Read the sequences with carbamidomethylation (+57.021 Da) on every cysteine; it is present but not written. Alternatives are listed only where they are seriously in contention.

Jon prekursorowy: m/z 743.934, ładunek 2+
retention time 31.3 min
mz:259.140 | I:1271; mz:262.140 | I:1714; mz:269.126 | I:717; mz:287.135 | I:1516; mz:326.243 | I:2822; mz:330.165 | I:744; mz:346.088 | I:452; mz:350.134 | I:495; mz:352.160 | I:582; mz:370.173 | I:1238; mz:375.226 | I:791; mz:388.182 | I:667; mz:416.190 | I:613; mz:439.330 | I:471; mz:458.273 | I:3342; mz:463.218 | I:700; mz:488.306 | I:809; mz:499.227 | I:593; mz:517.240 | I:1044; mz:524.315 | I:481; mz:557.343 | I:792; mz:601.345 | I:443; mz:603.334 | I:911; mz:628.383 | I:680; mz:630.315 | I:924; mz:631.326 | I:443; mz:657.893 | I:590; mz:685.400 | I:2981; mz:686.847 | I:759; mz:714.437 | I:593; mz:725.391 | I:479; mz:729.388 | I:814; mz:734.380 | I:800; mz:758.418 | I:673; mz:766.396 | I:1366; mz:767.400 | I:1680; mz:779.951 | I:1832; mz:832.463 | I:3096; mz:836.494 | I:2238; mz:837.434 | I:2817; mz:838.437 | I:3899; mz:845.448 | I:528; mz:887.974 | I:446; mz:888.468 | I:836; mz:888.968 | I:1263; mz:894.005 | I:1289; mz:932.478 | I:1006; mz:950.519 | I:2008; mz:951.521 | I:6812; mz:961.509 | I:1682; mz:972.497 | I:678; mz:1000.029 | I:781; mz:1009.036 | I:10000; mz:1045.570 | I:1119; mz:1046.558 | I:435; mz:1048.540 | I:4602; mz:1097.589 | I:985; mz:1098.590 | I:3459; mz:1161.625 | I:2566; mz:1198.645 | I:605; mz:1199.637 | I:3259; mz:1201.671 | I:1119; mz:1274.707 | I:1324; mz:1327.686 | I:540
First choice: VIILSEFGAVPVSR - 0.99
Calculated monoisotopic mass: 1485.8555 Da
Backbone bonds with an ion: 9 of 13
Neutral mass: 1485.853 Da
Residues the ladder does not order: V1-I2, P11-R14
Peak identities:
458.273,y4
557.343,y5
628.383,y6
685.400,y7
832.463,y8
961.509,y9
1048.540,y10
1161.625,y11
1274.707,y12
326.243,b3
439.330,b4
330.165,internal LSE
Probable co-eluting peptide: TGGATFLAYDLIDK (2+, m/z 742.89): y2 262.140, b4 287.135, y3 375.226, b5 388.182, y4 488.306, y5 603.334, y6 766.396, y7 837.434, y8 950.519, y9 1097.589

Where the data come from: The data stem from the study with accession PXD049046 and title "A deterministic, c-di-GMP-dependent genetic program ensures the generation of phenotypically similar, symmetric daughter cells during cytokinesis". organism=Myxococcus xanthus. Sample details: material: cells; treatment: biotin 100 µM and cephalexin 35 µg/ml; time: 4 h; medium: 1% CTT liquid medium; extract: streptavidin enrichment of biotinylated proteins, on-bead tryptic digest. Digest: trypsin. Instrument = Orbitrap Exploris 480; fragmentation = HCD.